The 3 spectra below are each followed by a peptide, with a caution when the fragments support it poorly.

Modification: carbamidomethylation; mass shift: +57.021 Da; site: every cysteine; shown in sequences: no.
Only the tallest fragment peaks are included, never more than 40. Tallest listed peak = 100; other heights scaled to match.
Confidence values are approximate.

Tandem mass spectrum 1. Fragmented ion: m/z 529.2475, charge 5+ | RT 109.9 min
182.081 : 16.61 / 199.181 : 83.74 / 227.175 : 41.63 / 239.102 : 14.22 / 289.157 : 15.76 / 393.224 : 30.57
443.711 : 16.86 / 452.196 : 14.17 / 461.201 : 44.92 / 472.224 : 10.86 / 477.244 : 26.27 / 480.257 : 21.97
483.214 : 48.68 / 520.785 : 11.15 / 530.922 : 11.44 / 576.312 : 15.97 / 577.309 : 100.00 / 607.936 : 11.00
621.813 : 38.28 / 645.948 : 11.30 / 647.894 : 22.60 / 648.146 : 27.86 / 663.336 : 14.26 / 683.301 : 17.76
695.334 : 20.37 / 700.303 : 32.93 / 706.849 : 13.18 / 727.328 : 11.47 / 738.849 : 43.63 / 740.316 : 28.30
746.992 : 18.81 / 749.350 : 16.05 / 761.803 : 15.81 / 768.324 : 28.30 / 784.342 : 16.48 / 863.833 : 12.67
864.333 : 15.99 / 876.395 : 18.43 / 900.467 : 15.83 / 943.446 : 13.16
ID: ILIGM(+15.99)YNCAHEMLHGHGDPSFAR, 70%; or ILIGMYNCAHEM(+15.99)LHGHGDPSFAR, 25%
These differ only in where the modification sits.
Protein: Nck-associated protein 1-like (NCKAP1L, P55160); Neutral mass: 2641.201 Da
Annotated peaks (top candidate): y3 (393.224) | y4 (480.257) | y5 (577.309) | y5²⁺ (289.157) | y7 (749.350) | y8²⁺ (443.711) | y9 (943.446) | y9²⁺ (472.224) | y13²⁺ (727.328) | y16³⁺ (607.936) | y17³⁺ (645.948) | y18³⁺ (700.303) | y20³⁺ (768.324) | b2 (227.175) | a2 (199.181)

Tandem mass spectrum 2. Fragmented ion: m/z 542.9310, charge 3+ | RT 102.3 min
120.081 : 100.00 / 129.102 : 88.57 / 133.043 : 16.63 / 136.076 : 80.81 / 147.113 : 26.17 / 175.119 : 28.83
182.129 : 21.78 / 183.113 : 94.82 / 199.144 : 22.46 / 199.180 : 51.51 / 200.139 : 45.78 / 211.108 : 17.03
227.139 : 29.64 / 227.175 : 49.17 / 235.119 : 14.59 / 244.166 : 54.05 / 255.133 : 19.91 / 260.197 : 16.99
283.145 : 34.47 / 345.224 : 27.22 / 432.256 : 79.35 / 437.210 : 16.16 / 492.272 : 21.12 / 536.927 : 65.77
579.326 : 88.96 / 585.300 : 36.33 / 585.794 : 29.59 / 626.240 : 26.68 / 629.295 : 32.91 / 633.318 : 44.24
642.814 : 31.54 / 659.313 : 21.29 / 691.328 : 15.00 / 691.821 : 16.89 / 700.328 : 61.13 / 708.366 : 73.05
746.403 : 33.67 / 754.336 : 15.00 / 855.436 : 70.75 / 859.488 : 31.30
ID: QVDN(+0.98)GEKFEFSGLR, 99%
Mods: deamidation on N4; Protein: Nck-associated protein 1-like (NCKAP1L, P55160); Neutral mass: 1625.771 Da
Annotated peaks: y1 (175.119) | y3 (345.224) | y4 (432.256) | y5 (579.326) | y6 (708.366) | y7 (855.436) | y8²⁺ (492.272) | y10²⁺ (585.300) | y11²⁺ (642.814) | y12²⁺ (700.328) | y12-NH3²⁺ (691.821) | b2-NH3 (211.108) | b6-H2O (626.240) | b7-H2O (754.336) | a2 (200.139) | precursor-H2O³⁺ (536.927) | immonium F (120.081)

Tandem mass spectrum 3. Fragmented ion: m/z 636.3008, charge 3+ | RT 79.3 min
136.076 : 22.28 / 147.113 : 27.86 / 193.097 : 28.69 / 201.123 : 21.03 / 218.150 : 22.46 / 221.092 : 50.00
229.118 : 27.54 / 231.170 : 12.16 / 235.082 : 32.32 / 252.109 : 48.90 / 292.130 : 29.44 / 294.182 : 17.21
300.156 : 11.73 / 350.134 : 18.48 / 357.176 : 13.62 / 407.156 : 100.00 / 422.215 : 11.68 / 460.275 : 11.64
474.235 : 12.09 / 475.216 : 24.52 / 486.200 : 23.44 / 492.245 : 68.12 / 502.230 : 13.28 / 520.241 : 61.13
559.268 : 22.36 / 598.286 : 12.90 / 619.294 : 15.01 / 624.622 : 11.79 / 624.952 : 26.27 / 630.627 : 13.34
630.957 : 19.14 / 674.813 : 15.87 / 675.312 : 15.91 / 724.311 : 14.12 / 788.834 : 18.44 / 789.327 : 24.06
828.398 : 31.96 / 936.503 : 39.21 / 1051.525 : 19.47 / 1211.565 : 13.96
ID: NHGLHHCN(+0.98)SFLEELAK, 99%
Mods: deamidation on N8; Protein: Nck-associated protein 1-like (NCKAP1L, P55160); Neutral mass: 1905.881 Da
Annotated peaks: y1 (147.113) | y2 (218.150) | y4 (460.275) | y8 (936.503) | y9 (1051.525) | y10 (1211.565) | y11²⁺ (674.813) | y14²⁺ (828.398) | y15³⁺ (598.286) | b2 (252.109) | b4 (422.215) | b5 (559.268) | b8²⁺ (486.200) | b12²⁺ (724.311) | b13²⁺ (788.834) | y2-NH3 (201.123) | b2-NH3 (235.082) | precursor-NH3³⁺ (630.627) | internal N(+0.98)SF (350.134) | precursor-NH3³⁺+i (630.957) | y11²⁺+i (675.312)

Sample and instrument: Species: Homo sapiens. Sample details: material: peripheral blood mononuclear cell nuclear extract; treatment: none (nuclear proteome); extract: nuclear extract, FASP digest; method: label-free, SAX fractionation; fraction: SAX pH 5. Digestion: trypsin. Fragmentation used: HCD.